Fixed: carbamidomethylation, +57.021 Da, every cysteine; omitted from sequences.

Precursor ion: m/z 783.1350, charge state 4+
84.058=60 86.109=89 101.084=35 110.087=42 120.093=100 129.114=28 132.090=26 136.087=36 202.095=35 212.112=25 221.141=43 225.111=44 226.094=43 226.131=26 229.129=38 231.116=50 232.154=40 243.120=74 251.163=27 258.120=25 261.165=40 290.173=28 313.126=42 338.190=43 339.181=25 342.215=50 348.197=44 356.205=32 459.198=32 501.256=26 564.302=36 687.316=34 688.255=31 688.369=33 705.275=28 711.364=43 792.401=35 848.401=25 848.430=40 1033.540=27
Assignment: SNQEYTFQTEINQLLDLMIHSLYSNK
Certainty: tentative, 60%
Runners-up: none of these, tentative, 40%
Precursor neutral mass: 3128.511 Da
What each peak is: b2 202.10 | y2 261.17 | b3-17 313.13 | y3 348.20 | y6^2 356.21 | b4 459.20 | b6-18 705.28 | y6 711.36 | y7 848.43

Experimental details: The sample: organism: Helicobacter pylori. Digest: trypsin.